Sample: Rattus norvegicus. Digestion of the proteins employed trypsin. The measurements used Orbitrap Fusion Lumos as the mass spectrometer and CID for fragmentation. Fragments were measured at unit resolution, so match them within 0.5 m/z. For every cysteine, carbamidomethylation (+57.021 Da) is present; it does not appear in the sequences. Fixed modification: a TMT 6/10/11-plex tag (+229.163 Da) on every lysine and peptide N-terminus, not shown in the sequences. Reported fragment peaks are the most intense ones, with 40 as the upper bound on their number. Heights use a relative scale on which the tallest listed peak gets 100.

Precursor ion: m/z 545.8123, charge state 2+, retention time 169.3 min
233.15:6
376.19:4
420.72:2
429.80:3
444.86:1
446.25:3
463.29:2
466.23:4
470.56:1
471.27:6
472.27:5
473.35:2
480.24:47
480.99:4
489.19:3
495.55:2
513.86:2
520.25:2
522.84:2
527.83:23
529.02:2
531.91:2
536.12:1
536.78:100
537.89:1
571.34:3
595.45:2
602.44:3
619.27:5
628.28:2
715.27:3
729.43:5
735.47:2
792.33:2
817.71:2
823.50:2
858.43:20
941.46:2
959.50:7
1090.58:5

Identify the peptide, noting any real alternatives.
LEVGTETI
Confidence in the match: 99%

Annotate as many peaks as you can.
233.15 = y2 | 472.27 = b2 | 473.35 = b2 13C | 520.25 = y5 | 536.78 = parent-18^2+ | 571.34 = b3 | 619.27 = y6 | 729.43 = b5 | 858.43 = b6 | 941.46 = b7-18 | 959.50 = b7

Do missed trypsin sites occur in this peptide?
The peptide contains none.

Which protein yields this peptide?
Hydroxymethylglutaryl-CoA synthase, mitochondrial (Hmgcs2, P22791), residues 127 to 134; the same sequence is also encoded elsewhere (other genes: 1).

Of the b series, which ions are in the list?
b2, b3, b5, b6 and b7.